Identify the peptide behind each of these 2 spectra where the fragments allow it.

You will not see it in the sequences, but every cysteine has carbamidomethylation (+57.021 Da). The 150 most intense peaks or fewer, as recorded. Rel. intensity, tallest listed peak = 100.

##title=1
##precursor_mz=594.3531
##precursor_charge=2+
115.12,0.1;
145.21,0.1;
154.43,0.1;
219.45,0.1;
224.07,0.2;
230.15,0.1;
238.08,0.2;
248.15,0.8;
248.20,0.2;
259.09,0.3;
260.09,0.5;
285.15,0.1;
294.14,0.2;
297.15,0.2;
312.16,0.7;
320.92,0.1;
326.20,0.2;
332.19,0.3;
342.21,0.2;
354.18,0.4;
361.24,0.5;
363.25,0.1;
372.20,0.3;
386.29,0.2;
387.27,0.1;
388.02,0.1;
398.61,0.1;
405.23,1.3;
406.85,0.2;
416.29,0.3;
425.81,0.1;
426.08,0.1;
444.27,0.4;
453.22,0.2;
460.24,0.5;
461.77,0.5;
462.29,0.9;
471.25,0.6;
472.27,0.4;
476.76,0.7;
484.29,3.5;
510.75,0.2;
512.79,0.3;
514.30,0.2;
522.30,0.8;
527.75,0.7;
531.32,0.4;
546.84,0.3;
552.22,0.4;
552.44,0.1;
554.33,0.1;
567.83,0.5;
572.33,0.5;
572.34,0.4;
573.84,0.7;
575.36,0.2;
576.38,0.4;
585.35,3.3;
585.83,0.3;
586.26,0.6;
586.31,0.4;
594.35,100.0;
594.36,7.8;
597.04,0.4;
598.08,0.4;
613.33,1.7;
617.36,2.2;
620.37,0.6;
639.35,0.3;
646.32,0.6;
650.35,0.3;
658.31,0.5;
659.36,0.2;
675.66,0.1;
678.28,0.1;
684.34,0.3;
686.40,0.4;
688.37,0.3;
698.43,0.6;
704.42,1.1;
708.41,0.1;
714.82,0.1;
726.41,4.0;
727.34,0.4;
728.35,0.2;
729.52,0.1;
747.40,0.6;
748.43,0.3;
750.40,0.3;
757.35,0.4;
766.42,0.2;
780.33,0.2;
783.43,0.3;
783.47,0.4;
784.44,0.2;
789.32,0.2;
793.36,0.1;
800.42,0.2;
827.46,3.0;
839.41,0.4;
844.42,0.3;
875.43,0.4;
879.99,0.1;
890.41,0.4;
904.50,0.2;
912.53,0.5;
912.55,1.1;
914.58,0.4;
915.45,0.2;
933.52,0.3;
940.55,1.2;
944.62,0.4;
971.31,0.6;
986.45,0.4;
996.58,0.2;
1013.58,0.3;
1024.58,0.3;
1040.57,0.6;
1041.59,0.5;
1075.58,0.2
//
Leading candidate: RVLDELTLTK (prob. 0.80)
Peak assignments:
| m/z | ion |
|---|---|
| 361.24 | y3 |
| 405.23 | b7-H2O 2+ |
| 461.77 | b8-H2O 2+ |
| 462.29 | y4 |
| 471.25 | LDEL internal |
| 484.29 | b4 |
| 512.79 | b9-NH3 2+ |
| 585.35 | p-H2O 2+ |
| 585.83 | p-NH3 2+ |
| 594.35 | p 2+ |
| 613.33 | b5 |
| 686.40 | y6-H2O |
| 704.42 | y6 |
| 726.41 | b6 |
| 827.46 | b7 |
| 912.55 | a8 |
| 940.55 | b8 |
| 1013.58 | y9-H2O |
| 1041.59 | b9 |

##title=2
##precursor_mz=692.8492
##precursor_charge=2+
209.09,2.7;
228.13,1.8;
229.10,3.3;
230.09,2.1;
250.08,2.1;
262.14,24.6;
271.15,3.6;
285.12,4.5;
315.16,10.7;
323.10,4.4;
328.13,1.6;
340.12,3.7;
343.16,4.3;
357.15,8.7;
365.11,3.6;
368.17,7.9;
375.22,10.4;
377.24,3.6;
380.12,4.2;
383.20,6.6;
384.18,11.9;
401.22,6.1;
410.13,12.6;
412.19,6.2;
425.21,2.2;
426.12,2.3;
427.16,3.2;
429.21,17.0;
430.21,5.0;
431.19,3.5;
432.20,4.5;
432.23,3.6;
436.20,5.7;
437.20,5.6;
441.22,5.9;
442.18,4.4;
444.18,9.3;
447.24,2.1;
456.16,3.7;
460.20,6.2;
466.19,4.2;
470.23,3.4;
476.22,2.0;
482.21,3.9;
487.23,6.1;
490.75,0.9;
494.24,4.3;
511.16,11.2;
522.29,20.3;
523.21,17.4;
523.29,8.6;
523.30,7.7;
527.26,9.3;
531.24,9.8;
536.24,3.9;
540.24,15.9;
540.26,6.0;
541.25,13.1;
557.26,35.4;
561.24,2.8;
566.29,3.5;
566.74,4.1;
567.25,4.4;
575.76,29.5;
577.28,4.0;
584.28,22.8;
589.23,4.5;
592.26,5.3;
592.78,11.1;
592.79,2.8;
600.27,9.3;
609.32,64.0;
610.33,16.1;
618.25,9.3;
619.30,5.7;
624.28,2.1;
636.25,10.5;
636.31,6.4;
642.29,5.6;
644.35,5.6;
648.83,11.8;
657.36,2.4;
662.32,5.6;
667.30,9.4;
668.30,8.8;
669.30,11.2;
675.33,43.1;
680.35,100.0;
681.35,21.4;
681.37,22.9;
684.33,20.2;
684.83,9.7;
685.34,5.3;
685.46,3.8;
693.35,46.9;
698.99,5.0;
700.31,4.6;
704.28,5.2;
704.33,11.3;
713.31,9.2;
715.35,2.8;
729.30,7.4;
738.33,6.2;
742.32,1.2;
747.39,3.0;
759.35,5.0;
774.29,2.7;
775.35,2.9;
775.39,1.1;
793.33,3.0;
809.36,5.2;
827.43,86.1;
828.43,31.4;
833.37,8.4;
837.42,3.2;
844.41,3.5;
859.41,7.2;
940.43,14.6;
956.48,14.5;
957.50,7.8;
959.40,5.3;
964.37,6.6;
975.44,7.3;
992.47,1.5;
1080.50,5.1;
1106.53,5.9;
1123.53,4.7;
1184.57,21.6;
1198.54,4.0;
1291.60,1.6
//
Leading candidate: SLNNQFASFIDK at M+1 (prob. 0.90)
Formula: C62H94N16O20; Residues whose order the peaks leave open: L2-N3, N4-Q5, D11-K12
Peak assignments:
| m/z | ion |
|---|---|
| 262.14 | y2 |
| 315.16 | b3 |
| 357.15 | NNQ internal |
| 375.22 | y3 |
| 522.29 | y4 |
| 540.24 | b5-NH3 |
| 557.26 | b5 |
| 609.32 | y5 |
| 610.33 | y5 isotope |
| 648.83 | y11 2+ |
| 680.35 | y6 |
| 704.33 | b6 |
| 827.43 | y7 |
| 828.43 | y7 isotope |

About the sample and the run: This one is from Rattus norvegicus. Sample conditions: strain: Sprague-Dawley; material: dorsal hippocampus CA1; extract: K27 polyubiquitin immunoprecipitation; sex: female. enzyme=trypsin. Run on Bruker Daltonics timsTOF series.